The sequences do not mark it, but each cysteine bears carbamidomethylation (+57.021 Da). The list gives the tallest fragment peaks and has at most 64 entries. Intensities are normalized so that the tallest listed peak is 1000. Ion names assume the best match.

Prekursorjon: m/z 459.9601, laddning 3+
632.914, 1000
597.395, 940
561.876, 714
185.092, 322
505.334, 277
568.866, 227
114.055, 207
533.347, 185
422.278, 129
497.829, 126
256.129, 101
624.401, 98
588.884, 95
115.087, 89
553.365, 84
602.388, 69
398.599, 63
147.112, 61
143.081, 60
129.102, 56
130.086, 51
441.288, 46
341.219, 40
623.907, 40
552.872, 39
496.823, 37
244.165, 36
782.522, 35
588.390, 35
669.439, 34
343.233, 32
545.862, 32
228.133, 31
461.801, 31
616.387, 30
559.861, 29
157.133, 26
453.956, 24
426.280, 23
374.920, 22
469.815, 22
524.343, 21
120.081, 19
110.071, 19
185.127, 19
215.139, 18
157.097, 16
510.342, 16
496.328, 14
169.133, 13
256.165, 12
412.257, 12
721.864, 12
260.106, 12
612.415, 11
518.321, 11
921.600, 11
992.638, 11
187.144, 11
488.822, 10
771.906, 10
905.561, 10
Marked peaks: b1 at 114.055, int AA-CO at 115.087, y1-H2O at 129.102, y1-NH3 at 130.086, int AA at 143.081, y1 at 147.112, a2 at 157.097, int AL-CO at 157.133, b2 at 185.092, int AL at 185.127, a3 at 228.133, b3 at 256.129, int AAL at 256.165, y3 at 343.233, y10^3 at 374.920, y11^3 at 398.599, y12^3 at 422.278, parent-H2O^3 at 453.956, y8^2 at 469.815, y9-NH3^2 at 496.823, y9^2 at 505.334, b10^2 at 518.321, y10-NH3^2 at 553.365, y10^2 at 561.876, y11-NH3^2 at 588.884, y11^2 at 597.395, y5 at 612.415, b12^2 at 616.387, y12-NH3^2 at 624.401, y12^2 at 632.914, y6 at 669.439, y7 at 782.522, y8-NH3 at 921.600, y9-NH3 at 992.638
Assignment: (+42.01)-AAALARLGLRPVK 99%
Modified residues: acetylation on the N-terminus
Chemical formula: C62H112N20O15
Monoisotopic mass: 1376.8616 Da
Mass error: -2.3 ppm
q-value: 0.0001
Protein match: Large ribosomal subunit protein mL53 (MRPL53, Q96EL3)
Organism: Homo sapiens
Precursor neutral mass: 1376.858 Da

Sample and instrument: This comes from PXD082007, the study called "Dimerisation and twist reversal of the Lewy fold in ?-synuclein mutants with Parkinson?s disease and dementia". The analysed material came from Homo sapiens. The sample: material: brain; extract: sarkosyl-insoluble fraction; method: label-free LC-MS/MS, Q Exactive Plus. The proteins had been digested by trypsin. For these spectra the fragmentation method was HCD.